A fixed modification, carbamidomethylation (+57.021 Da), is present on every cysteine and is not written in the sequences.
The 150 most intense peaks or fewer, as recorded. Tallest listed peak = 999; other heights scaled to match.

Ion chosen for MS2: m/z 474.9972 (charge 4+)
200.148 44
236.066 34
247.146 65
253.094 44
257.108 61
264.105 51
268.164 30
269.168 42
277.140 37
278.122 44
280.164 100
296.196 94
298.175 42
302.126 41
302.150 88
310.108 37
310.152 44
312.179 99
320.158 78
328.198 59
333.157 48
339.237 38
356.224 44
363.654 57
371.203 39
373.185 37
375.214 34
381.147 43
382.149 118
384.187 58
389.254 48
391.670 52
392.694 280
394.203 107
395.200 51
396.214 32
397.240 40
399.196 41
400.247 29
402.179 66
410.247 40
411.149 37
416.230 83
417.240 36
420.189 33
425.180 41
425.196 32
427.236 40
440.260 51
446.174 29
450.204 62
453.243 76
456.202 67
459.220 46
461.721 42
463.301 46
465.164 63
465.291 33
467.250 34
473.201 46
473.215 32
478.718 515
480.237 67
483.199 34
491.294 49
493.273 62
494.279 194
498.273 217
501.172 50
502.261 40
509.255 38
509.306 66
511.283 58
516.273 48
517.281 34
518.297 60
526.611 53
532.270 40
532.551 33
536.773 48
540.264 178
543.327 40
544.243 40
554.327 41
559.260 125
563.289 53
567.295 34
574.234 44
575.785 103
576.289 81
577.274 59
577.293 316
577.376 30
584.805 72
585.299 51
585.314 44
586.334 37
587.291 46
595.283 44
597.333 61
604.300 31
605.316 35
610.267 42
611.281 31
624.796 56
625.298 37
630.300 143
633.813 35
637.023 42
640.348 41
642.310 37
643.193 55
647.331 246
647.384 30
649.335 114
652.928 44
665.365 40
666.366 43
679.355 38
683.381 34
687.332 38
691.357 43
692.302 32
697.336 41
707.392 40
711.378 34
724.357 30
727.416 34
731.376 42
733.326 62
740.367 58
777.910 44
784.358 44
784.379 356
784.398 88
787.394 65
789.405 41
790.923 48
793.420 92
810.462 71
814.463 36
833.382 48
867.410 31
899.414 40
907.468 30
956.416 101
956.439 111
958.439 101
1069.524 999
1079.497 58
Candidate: AFTPVVNVIGDHATYHR [0.99]
Mods: none
Monoisotopic mass: 1895.9642 Da
Intensity explained: 45%
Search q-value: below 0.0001
Taxon: Caulobacter vibrioides
Identified fragments: 1069.524 [y9]; 478.718 [y8^2]; 784.379 [y6]; 392.694 [y6^2]; 647.331 [y5]; 498.273 [b5-18]; 630.300 [y5-17]; 559.260 [y4-17]; 956.439 [y8]; 575.785 [y10-18^2]; 280.164 [int(TPV-18)]; 312.179 [y2]; 296.196 [int(PVV)]; 302.150 [b3-18]; 784.398 [b15-18^2]; 576.289 [y10-18^2+i]; 320.158 [b3]; 584.805 [y10^2]; 810.462 [b8-18]; 402.179 [int(TYH)]; 509.306 [int(PVVNV)]; 450.204 [y7^2]; 597.333 [b6-18]; 384.187 [y6-17^2]; 526.611 [y14^3]; 516.273 [b5]; 310.152 [int(HAT)]; 253.094 [int(DH)]; 691.357 [y12^2]; 298.175 [int(TPV)]; 399.196 [b4-18]; 789.405 [y14^2]; 425.180 [int(DHAT)]; 899.414 [y7]; 711.378 [b7-18]; 517.281 [b5+i]; 473.215 [int(HATY)]

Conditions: Species: Caulobacter vibrioides NA1000. Experimental condition: strain: NA1000; material: whole cells. The enzyme used for digestion was trypsin. These spectra were measured on timsTOF Pro.